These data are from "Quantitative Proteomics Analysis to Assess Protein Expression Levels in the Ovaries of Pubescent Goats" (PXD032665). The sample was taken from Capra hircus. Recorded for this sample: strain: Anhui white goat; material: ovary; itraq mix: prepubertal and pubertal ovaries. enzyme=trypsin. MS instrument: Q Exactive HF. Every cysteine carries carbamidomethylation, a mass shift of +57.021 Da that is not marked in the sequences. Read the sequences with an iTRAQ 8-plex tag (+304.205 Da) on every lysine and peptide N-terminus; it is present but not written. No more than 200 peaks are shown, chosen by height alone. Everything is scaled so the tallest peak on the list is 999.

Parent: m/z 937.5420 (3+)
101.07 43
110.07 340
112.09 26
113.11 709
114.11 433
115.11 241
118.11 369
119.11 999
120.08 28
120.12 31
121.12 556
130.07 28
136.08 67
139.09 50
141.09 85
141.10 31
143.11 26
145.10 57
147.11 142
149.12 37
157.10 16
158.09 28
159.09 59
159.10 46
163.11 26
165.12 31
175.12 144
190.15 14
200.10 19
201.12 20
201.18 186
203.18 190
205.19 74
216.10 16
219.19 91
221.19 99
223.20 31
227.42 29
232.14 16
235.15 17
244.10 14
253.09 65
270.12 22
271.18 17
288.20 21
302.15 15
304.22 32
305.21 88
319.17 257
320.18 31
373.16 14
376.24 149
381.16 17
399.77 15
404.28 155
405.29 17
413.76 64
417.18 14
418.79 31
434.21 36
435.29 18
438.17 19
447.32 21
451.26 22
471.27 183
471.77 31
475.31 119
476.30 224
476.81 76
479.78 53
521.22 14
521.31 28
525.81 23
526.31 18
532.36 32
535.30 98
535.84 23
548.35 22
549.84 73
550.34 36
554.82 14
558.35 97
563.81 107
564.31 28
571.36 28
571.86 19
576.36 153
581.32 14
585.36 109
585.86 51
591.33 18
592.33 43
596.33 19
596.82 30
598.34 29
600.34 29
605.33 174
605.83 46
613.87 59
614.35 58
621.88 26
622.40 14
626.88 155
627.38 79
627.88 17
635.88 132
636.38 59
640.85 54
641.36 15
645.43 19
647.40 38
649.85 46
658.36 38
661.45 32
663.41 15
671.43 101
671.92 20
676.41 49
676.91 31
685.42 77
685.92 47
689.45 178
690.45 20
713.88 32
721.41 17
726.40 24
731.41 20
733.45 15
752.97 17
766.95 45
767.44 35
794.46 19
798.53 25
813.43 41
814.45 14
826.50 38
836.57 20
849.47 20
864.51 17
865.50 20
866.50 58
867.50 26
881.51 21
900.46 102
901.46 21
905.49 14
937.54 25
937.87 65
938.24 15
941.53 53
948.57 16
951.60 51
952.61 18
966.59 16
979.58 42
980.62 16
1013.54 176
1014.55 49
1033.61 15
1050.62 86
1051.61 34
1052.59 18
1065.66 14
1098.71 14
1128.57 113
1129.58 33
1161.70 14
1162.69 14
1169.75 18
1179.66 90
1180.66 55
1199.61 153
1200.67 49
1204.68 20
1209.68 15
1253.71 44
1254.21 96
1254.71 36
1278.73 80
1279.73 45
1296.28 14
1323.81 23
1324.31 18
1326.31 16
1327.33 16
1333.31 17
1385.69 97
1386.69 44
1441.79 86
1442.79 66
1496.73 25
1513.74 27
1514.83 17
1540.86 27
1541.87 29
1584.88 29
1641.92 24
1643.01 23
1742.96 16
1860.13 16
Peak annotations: 119.11 (reporter ion), 113.11 (reporter ion), 121.12 (reporter ion), 114.11 (reporter ion), 118.11 (reporter ion), 319.17 (y3), 115.11 (reporter ion), 476.30 (b3 2+), 626.88 (b6-H2O 2+), 404.28 (b1), 175.12 (y1), 635.88 (b6 2+), 585.36 (b5 2+), 1179.66 (y8), 305.21 (cleaved tag), 1441.79 (y10), 1050.62 (y7), 1278.73 (y9), 627.38 (b6-H2O 2+ iso1), 685.42 (b7 2+), 476.81 (b3 2+ iso1), 549.84 (b4 2+), 136.08 (immonium Y), 1442.79 (y10 iso1), 937.87 (parent 3+ iso1), 636.38 (b6 2+ iso1), 866.50 (y5), 1180.66 (y8 iso1), 585.86 (b5 2+ iso1), 951.60 (b3), 676.41 (b7-H2O 2+), 685.92 (b7 2+ iso1), 766.95 (b8 2+), 1279.73 (y9 iso1), 979.58 (y6), 550.34 (b4 2+ iso1), 767.44 (b8 2+ iso1), 1051.61 (y7 iso1), 320.18 (y3 iso1), 676.91 (b7-H2O 2+ iso1), 418.79 (b2 2+), 120.12 (reporter ion), 1541.87 (y11 iso1), 158.09 (y1-NH3), 1540.86 (y11), 112.09 (immonium R-NH3), 867.50 (y5 iso1), 937.54 (parent 3+), 1641.92 (y12), 525.81 (y7 2+), 849.47 (y5-NH3), 836.57 (b2), 952.61 (b3 iso1), 526.31 (y7 2+ iso1), 627.88 (b6-H2O 2+ iso2), 232.14 (y2), 581.32 (y8-H2O 2+)
Candidate peptides: {"VKDFATVYVEAIKDSGR": "confident, 99%"}
Monoisotopic mass: 2809.6106 Da
Precursor mass error: -2.3 ppm
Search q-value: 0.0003
Neutral mass: 2809.604 Da
Order taken from the database: K13-D14
Another precursor seems to contribute: AVTLHDQGTAQWADLSSQFYLR (3+), giving 288.20 (y2), 451.26 (y3), 475.31 (b2), 576.36 (b3), 598.34 (y4), 689.45 (b4), 726.40 (y5), 813.43 (y6), 826.50 (b5), 900.46 (y7), 941.53 (b6), 1013.54 (y8), 1128.57 (y9), 1199.61 (y10), 1385.69 (y11), 1513.74 (y12)